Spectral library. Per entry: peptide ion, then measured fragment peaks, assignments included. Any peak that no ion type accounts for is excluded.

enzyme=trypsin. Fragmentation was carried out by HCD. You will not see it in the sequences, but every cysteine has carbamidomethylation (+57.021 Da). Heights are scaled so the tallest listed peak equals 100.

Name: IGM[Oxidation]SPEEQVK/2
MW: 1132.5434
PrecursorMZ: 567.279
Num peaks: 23
129.102 70 y1-H2O+
130.086 22 y1-NH3+
147.113 48 y1+
171.113 24 b2+
318.147 16 b3+
365.194 12 y6++
374.238 7 y3+
399.704 14 y7-H2O++
473.221 16 y8-H2O++
503.280 16 y4+
535.276 14 precursor-CH4SO++
558.282 30 precursor-H2O++
558.772 7 precursor-NH3++
583.269 7 internal PEEQV
632.320 12 y5+
729.378 100 y6+
798.406 12 y7-H2O+
816.411 85 y7+
899.441 7 y8-CH4SO+
956.464 32 y9-CH4SO+
963.432 14 y8+
969.434 11 b9-H2O+
1020.467 58 y9+
Est. probability: 99%

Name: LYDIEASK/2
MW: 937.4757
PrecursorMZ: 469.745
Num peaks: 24
129.102 14 y1-H2O+
130.086 3 y1-NH3+
136.075 100 Y immonium
141.065 4 internal AS-H2O
147.112 12 y1+
159.075 2 internal AS
201.123 4 internal DI-CO
216.133 3 y2-H2O+
229.118 8 internal DI
234.144 22 y2+
249.159 86 a2+
277.154 10 b2+
279.097 3 internal YD
305.181 29 y3+
314.171 3 internal IEA
358.161 13 internal DIE
392.177 8 b3+
416.214 9 y4-H2O+
429.197 12 internal DIEA
434.225 15 y4+
547.309 25 y5+
644.321 3 y6-H2O+
662.335 99 y6+
825.397 58 y7+
Est. probability: 99%

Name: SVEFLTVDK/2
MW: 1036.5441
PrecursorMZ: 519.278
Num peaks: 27
120.081 14 F immonium
129.102 11 y1-H2O+
130.086 2 y1-NH3+
147.112 6 y1+
159.113 100 a2+
173.128 4 internal TV-CO
183.113 1 internal TV-H2O
187.108 30 b2+
187.144 2 internal LT-CO
197.129 2 internal LT-H2O
201.123 20 internal TV
215.139 4 internal LT
229.118 11 internal VE
244.130 1 y2-H2O+
249.124 4 internal EF-CO
261.160 1 internal FL
262.140 13 y2+
277.119 5 internal EF
316.150 7 b3+
361.208 9 y3+
372.189 2 internal EFL-H2O
390.205 1 internal EFL
462.255 18 y4+
575.338 11 y5+
722.409 16 y6+
833.440 10 y7-H2O+
851.451 41 y7+
Est. probability: 99%